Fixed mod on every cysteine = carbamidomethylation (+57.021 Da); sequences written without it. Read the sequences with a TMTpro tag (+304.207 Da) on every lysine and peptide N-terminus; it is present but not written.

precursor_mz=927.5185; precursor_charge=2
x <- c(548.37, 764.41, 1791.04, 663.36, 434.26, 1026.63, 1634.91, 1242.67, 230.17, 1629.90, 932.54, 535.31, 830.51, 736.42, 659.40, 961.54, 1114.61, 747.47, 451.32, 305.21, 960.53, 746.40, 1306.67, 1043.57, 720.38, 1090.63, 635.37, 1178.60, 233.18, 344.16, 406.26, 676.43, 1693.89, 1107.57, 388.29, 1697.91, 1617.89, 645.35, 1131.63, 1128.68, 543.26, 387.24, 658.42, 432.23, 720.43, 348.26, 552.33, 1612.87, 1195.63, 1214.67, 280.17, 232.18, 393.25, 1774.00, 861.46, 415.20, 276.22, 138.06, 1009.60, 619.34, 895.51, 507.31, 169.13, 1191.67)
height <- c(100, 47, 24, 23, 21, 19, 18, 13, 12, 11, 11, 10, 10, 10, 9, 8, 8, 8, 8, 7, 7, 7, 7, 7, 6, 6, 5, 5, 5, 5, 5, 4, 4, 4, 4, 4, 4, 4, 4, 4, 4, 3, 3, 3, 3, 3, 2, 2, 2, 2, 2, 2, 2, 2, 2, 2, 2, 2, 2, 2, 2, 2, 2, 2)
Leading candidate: ETQTPVM(ox)AQPK 0.99
PTMs: oxidation on M7
Elemental formula: C68[13C]14H138N16[15N]4O25S
Error: +0.6 ppm
Intensity explained: 74%
Bond coverage: 10 of 10
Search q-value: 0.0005
Measured neutral mass: 1853.022 Da
Order not fixed by the main ion series: none
Annotation:
548.37,y2
764.41,b4
663.36,b3
434.26,b1
1026.63,y7-CH4SO
1242.67,b9-CH4SO
932.54,a6
535.31,b2
830.51,y5-CH4SO
736.42,a4
659.40,y3-NH3
961.54,b6 iso1
1114.61,b8-CH4SO
747.47,y4
451.32,y1
305.21,intact tag
960.53,b6
746.40,b4-H2O
1306.67,b9
1043.57,b7-CH4SO
1090.63,y7
635.37,a3
1178.60,b8
344.16,internal PVM(ox)
406.26,a1
676.43,y3
1107.57,b7
645.35,b3-H2O
543.26,internal PVM(ox)AQ
658.42,y3-H2O
861.46,b5
415.20,internal PVM(ox)A
507.31,a2
1191.67,y8

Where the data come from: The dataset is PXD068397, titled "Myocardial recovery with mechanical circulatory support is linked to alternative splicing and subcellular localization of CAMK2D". Material from Homo sapiens was analysed. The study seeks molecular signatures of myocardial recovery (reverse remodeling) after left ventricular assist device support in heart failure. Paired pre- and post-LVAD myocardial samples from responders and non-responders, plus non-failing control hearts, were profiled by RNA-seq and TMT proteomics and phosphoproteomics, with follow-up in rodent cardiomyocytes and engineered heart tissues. Enzyme used for proteolysis: trypsin. Analysis was carried out on Q Exactive HF-X. Note that fragments of known charge are reported as if singly charged.